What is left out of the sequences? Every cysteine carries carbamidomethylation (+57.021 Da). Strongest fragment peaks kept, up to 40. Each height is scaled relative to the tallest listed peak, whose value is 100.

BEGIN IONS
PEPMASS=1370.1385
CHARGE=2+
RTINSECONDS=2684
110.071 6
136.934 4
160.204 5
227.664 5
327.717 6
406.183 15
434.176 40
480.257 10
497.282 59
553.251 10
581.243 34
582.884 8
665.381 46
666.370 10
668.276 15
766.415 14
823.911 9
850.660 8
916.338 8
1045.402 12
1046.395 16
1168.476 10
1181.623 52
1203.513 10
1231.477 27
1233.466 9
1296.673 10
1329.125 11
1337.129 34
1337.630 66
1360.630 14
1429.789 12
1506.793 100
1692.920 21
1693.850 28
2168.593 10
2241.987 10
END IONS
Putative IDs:
1. Q(+0.98)NAHFSTMEWPIDGGTSLTPAPPQR (confidence 55%)
2. QN(+0.98)AHFSTMEWPIDGGTSLTPAPPQR (confidence 35%)
These differ only in where the modification sits.
Organism: Homo sapiens; Neutral mass: 2738.262 Da
Fragment ions for the leading candidate: {"y4": 497.282, "y6": 665.381, "y7": 766.415, "y12": 1181.623, "y13": 1296.673, "y15": 1506.793, "y4-NH3": 480.257, "b4-H2O": 434.176, "b5-H2O": 581.243, "b6-H2O": 668.276, "H immonium": 110.071}

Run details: Sample species: Homo sapiens. The proteins were cleaved with trypsin. The experiment used HCD for fragmentation.